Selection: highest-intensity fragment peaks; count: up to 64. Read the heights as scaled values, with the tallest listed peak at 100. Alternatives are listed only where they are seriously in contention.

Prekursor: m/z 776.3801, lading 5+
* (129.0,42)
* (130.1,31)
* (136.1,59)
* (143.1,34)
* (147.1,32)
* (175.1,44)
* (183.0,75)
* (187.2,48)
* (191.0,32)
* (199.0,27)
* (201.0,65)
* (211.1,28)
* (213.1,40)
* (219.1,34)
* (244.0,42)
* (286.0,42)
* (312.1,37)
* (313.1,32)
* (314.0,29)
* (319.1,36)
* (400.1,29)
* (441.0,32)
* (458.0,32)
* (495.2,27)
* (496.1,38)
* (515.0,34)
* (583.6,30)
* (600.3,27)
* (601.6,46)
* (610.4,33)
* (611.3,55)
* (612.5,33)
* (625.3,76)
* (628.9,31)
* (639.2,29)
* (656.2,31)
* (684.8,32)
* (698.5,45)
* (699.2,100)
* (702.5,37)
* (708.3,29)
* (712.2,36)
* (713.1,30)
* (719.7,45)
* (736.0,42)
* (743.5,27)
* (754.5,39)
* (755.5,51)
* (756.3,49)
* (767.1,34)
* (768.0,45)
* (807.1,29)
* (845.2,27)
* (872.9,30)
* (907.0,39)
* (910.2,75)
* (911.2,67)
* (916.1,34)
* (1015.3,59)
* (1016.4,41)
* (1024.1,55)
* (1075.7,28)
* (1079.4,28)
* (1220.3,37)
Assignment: EGRPVYISLPHFLYASPDVSEPIDGLNPN[+0.9840]EEEHR (prob. 0.55); or EGRPVYISLPHFLYASPDVSEPIDGLN[+0.9840]PNEEEHR (prob. 0.30)
These differ only in where the modification sits.
Annotation (first sequence):
* (129.0,42) <?>
* (130.1,31) <?>
* (136.1,59) <immonium Y>
* (143.1,34) <?>
* (147.1,32) <?>
* (175.1,44) <y1>
* (183.0,75) <?>
* (187.2,48) <b2>
* (191.0,32) <?>
* (199.0,27) <?>
* (201.0,65) <?>
* (211.1,28) <?>
* (213.1,40) <?>
* (219.1,34) <?>
* (244.0,42) <?>
* (286.0,42) <?>
* (312.1,37) <y2>
* (313.1,32) <?>
* (314.0,29) <?>
* (319.1,36) <?>
* (400.1,29) <?>
* (441.0,32) <y3>
* (458.0,32) <?>
* (495.2,27) <?>
* (496.1,38) <?>
* (515.0,34) <?>
* (583.6,30) <?>
* (600.3,27) <?>
* (601.6,46) <?>
* (610.4,33) <?>
* (611.3,55) <?>
* (612.5,33) <?>
* (625.3,76) <b11^2+>
* (628.9,31) <?>
* (639.2,29) <?>
* (656.2,31) <?>
* (684.8,32) <?>
* (698.5,45) <?>
* (699.2,100) <y5>
* (702.5,37) <?>
* (708.3,29) <?>
* (712.2,36) <?>
* (713.1,30) <?>
* (719.7,45) <?>
* (736.0,42) <?>
* (743.5,27) <?>
* (754.5,39) <?>
* (755.5,51) <b13^2+>
* (756.3,49) <?>
* (767.1,34) <?>
* (768.0,45) <?>
* (807.1,29) <?>
* (845.2,27) <?>
* (872.9,30) <b15^2+>
* (907.0,39) <?>
* (910.2,75) <?>
* (911.2,67) <?>
* (916.1,34) <b16^2+>
* (1015.3,59) <?>
* (1016.4,41) <?>
* (1024.1,55) <?>
* (1075.7,28) <?>
* (1079.4,28) <?>
* (1220.3,37) <?>

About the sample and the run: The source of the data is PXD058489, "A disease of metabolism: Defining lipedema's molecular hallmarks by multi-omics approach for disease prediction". Species: Homo sapiens. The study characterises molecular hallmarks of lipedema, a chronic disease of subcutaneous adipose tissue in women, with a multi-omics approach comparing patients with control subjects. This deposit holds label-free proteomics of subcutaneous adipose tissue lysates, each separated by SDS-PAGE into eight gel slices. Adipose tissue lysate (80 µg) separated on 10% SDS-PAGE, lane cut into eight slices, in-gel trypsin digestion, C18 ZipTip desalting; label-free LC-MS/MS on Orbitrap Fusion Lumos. Sample conditions: run type: fraction series; material: subcutaneous adipose tissue; fraction: gel slice 1. Protein digestion was performed with trypsin. Instrument: Orbitrap Fusion Lumos. MS2 resolution: low (0.5 m/z tolerance).